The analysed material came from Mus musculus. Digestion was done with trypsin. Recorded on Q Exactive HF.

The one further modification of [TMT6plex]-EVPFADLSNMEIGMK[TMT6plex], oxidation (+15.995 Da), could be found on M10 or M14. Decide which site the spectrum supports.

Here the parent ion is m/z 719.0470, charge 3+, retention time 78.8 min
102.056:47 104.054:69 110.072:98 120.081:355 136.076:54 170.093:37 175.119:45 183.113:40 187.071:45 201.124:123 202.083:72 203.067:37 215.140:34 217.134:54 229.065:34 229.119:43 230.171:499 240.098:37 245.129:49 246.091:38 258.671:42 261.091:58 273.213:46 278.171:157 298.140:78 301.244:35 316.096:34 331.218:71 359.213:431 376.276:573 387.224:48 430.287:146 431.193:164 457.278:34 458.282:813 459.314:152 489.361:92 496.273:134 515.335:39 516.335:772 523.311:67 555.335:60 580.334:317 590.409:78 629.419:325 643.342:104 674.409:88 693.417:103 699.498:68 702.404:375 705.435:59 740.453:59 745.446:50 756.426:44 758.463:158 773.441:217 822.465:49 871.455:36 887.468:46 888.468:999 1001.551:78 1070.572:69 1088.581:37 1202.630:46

The residue carrying it is M14: [TMT6plex]-EVPFADLSNMEIGM[Oxidation]K[TMT6plex]. A modification at M14 accounts for y2 at 523.311, y3 at 580.334 and y4 at 693.417, whereas one at M10 does not.

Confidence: 99%
Identified fragments:
mz,ion
102.06,immonium E
104.05,immonium M
120.08,immonium F
183.11,int. LS-18
187.07,int. AD
201.12,int. LS
202.08,int. SN
217.13,int. PF-28
229.12,int. DL
230.17,cleaved tag
245.13,int. PF
246.09,int. NM
261.09,int. ME
331.22,a1
359.21,b1
376.28,y1
430.29,a2
431.19,int. PFAD
458.28,b2
459.31,y2-64
516.34,y3-64
523.31,y2
555.34,b3
580.33,y3
629.42,y4-64
674.41,a4
693.42,y4
702.40,b4
745.45,a5
758.46,y5-64
773.44,b5
822.47,y5
888.47,b6
1001.55,b7
1070.57,b8-18
1088.58,b8
1202.63,b9